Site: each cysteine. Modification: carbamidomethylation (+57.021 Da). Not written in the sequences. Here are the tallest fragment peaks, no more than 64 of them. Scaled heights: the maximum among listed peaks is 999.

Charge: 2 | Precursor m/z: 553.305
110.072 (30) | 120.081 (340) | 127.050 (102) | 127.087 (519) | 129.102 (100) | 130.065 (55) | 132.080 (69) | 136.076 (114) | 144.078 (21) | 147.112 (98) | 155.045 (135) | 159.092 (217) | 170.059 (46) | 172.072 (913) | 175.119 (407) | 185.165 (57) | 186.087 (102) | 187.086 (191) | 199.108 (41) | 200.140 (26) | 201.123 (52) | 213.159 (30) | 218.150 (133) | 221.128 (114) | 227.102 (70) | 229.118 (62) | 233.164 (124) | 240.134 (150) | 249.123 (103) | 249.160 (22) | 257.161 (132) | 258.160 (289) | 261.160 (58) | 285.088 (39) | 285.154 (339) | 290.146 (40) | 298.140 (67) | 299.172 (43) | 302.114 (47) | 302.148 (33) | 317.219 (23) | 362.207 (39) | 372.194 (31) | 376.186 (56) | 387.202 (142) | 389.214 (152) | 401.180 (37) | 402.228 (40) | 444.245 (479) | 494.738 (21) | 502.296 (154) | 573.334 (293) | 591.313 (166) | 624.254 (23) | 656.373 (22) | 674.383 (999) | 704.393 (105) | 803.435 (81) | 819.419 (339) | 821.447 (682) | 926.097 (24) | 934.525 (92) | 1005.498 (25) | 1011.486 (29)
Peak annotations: 175.12: y(1)+, 290.15: y(2)+, 389.21: y(3)+, 502.30: y(4)+, 573.33: y(5)+, 674.38: y(6)+, 821.45: y(7)+, 934.53: y(8)+, 172.07: b(2)+, 285.15: b(3)+, 656.37: y(6)-H2O+, 803.44: y(7)-H2O+, 402.23: y(7)-H2O++, 155.05: b(2)-NH3+, 144.08: a(2)+, 257.16: a(3)+, 185.17: internal-IV-CO, 213.16: internal-IV, 221.13: internal-FT-CO, 233.16: internal-LF-CO, 249.12: internal-FT, 261.16: internal-LF, 362.21: internal-LFT, 120.08: immonium F
Assignment: GNLFTAIVDR
Assignment confidence: secure
Mods: none
Bonds covered: 8 of 9
Protein match: Tetraspanin (cd81a, Q6PFU1)
Protein positions: 164-173
Species: Danio rerio
Neutral mass: 1104.595 Da

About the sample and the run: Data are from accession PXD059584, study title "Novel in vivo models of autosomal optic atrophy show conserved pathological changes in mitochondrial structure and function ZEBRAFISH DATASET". In terms of species, the sample is from Danio rerio. Experimental condition: material: larval heads. Enzymatic digestion was performed using trypsin. Instrument used: Q Exactive. Processing: isotope clusters collapsed and converted to charge 1; other peaks left as measured.